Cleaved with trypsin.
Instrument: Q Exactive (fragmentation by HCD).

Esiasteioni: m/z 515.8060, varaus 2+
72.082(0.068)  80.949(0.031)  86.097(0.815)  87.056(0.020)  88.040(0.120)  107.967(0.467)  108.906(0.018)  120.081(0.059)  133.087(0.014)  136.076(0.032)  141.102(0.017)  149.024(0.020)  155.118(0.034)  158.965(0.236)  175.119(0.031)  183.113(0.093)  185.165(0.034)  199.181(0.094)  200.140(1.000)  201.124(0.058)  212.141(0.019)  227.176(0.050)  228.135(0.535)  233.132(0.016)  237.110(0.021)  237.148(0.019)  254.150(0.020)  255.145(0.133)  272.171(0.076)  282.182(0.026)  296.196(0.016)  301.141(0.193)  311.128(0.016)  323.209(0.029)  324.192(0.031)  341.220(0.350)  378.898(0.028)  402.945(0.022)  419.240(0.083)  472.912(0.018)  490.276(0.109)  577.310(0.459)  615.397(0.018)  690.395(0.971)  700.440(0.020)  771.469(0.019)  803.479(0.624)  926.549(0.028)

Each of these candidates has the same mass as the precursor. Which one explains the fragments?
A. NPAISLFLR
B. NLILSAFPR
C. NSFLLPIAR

It is B, NLILSAFPR. Matching b and y ions: 1 for A, 9 for B and 1 for C.

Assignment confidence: very strong
What each peak is:
175.119 y1
272.171 y2
419.240 y3
490.276 y4
577.310 y5
690.395 y6
803.479 y7
228.135 b2
341.220 b3
255.145 y2-NH3
323.209 b3-H2O
324.192 b3-NH3
87.056 a1
200.140 a2
183.113 internal-LS-H2O
199.181 internal-LI-CO
201.124 internal-LS
227.176 internal-LI
86.097 immonium L/I
120.081 immonium F